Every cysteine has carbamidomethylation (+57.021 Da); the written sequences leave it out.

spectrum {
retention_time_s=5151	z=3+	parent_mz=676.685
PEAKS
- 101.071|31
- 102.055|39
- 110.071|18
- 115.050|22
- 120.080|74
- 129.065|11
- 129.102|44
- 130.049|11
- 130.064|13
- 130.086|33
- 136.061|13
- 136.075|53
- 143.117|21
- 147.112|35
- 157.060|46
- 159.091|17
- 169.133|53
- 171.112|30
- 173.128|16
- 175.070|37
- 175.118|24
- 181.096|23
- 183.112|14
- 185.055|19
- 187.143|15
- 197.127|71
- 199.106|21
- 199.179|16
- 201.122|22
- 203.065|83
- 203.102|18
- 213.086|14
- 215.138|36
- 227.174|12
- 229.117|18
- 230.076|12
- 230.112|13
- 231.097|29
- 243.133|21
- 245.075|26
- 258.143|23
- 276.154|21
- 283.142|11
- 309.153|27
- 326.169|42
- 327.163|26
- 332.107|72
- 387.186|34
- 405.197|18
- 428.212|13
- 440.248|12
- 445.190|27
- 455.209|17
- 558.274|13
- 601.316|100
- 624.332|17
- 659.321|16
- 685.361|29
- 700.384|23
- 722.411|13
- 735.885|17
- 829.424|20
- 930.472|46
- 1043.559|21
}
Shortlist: {"SDELLTPTQITEVPVEEK": "99%"}
PTMs: none
Chemical formula: C88H146N20O34
Theoretical neutral mass: 2027.0310 Da
Bond coverage: 13 of 17
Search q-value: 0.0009
Observed mass: 2027.033 Da
Order not fixed by the main ion series: S1-D2, P7-Q9, P14-V15
Marked peaks: 101.071 [immonium Q]; 102.055 [immonium E]; 129.102 [y1-H2O]; 130.086 [y1-NH3]; 147.112 [y1]; 175.070 [a2]; 185.055 [b2-H2O]; 203.065 [b2]; 203.102 [y3++]; 258.143 [y2-H2O]; 276.154 [y2]; 309.153 [PTQ-H2O internal]; 326.169 [EVP internal]; 327.163 [PTQ internal]; 332.107 [b3]; 387.186 [y3-H2O]; 405.197 [y3]; 428.212 [TPTQ internal]; 440.248 [PTQI internal]; 445.190 [b4]; 455.209 [PVEE internal]; 558.274 [b5]; 601.316 [y5]; 659.321 [b6]; 685.361 [y12++]; 700.384 [y6]; 735.885 [y13++]; 829.424 [y7]; 930.472 [y8]; 1043.559 [y9]

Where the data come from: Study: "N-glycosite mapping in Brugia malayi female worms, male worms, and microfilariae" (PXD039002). This one is from Brugia malayi. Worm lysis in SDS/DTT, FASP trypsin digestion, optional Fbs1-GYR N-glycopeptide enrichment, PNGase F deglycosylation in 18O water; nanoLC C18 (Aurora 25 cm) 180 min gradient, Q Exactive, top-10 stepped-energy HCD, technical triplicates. Experimental condition: material: microfilariae; time: microfilariae; treatment: PNGase F deglycosylation in 18O water; extract: total tryptic peptides (no enrichment). The protease used was trypsin. The spectra come from Q Exactive, and fragmentation was by HCD.